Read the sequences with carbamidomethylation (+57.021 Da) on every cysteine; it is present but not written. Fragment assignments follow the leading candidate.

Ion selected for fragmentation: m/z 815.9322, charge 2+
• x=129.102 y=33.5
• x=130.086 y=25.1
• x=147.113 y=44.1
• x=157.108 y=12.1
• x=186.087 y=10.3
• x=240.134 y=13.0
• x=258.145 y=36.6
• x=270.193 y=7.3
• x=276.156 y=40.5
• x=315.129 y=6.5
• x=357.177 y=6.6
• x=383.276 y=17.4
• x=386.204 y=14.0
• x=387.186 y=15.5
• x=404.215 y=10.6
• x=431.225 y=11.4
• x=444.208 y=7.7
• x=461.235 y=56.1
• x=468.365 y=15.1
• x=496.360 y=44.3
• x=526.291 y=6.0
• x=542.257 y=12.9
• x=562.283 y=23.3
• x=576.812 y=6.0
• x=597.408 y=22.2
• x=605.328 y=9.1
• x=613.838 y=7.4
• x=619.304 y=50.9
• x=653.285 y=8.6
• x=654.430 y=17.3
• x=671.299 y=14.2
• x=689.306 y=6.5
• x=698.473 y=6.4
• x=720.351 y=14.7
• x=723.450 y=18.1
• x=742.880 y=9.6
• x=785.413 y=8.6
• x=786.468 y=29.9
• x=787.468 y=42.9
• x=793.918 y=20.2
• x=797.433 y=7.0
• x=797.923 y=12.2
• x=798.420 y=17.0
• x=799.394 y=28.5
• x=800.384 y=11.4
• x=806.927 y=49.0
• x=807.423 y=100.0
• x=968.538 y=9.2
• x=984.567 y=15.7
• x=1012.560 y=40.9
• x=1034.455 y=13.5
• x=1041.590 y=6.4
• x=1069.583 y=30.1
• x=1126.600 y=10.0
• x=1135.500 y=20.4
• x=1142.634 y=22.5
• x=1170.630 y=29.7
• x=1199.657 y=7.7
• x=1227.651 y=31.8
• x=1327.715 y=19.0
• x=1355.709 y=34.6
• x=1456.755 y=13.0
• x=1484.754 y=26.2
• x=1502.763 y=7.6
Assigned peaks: y1 +K at 147.113; y2 +E at 276.156; y3 +Q at 404.215; y4 +G at 461.235; y5 +T at 562.283; y6 +G at 619.304; y7 +T at 720.351; y10 +GCP at 1034.455; y11 +T at 1135.500; b2 +RI at 270.193; b3 +L at 383.276; b4 +I at 496.360; b5 +T at 597.408; b6 +G at 654.430; b9 +CPT at 1012.560; b10 +G at 1069.583; b11 +T at 1170.630; b12 +G at 1227.651; b13 +Q at 1355.709; b14 +E at 1484.754; b14^2+ at 742.880; y1-H2O at 129.102; y1-NH3 at 130.086; y2-H2O at 258.145; y3-H2O at 386.204; y3-NH3 at 387.186; y4-NH3 at 444.208; y8-H2O at 799.394; y8-NH3 at 800.384; y14-H2O at 1456.755; b7-NH3 at 797.433; b10-H2O^2+ at 526.291; b11-H2O^2+ at 576.812; b12-H2O^2+ at 605.328; a4 at 468.365; a9 at 984.567; a10 at 1041.590; a11 at 1142.634; a12 at 1199.657; a13 at 1327.715; parent-H2O^2+ at 806.927; parent-NH3^2+ at 807.423; internal-GQ at 186.087; internal-GQE at 315.129; internal-PTGT at 357.177; internal-PTGTGQ at 542.257
Plausible peptides:
* RILITGCPTGTGQEK - near certain
Precursor error: -0.6 ppm
Matched intensity: 81%
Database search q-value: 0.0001
Protein match: 2-hydroxyacyl-CoA dehydratase (GQ588_12615, A0A857DJ96)
Position in protein: 238-252
Species: Dehalobacter restrictus
Precursor neutral mass: 1629.850 Da
Stretches of unproven order: R1-I2, C7-P8

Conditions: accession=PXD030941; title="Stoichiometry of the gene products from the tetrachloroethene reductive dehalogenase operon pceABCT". This one is from Dehalobacter restrictus. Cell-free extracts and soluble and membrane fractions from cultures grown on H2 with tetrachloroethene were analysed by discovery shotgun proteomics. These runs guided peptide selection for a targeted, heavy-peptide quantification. Proteins were proteolysed with trypsin. The instrument in this experiment was Orbitrap Exploris 480; ions were fragmented by HCD.